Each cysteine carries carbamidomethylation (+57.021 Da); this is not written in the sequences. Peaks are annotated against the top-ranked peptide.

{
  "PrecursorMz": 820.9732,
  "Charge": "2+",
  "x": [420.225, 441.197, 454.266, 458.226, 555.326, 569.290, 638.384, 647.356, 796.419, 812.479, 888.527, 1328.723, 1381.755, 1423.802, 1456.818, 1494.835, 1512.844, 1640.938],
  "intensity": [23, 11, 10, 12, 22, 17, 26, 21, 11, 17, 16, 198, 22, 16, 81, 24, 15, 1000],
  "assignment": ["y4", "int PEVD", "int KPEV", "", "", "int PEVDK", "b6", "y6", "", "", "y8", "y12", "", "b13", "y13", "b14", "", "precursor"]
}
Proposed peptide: ALKPEVDKLNIMAAK
Conf.: almost certain
Error: -0.8 ppm
Share of listed intensity explained: 94%
Cleavages seen: 8 of 14
Protein match: Catenin alpha-1 (CTNNA1, P35221)
Taxon: Homo sapiens
Observed mass: 1639.932 Da
Order not fixed by the main ion series: A1-L2, P4-V6, K8-L9, N10-I11, M12-A13

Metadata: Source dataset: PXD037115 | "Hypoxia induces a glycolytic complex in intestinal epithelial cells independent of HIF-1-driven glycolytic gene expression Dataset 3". Sample source (organism): Homo sapiens. The study asks how hypoxia promotes glycolysis beyond HIF-1-driven transcription of glycolytic enzymes. Rate-limiting glycolytic enzymes were immunoprecipitated from Caco-2 intestinal epithelial cells kept in normoxia or hypoxia (1% O2), and their interactomes were analysed by mass spectrometry. Digestion enzyme: trypsin. The instrument in this experiment was Q Exactive. The peak lists were processed by MaxQuant, which moves fragments of known charge to their 1+ m/z.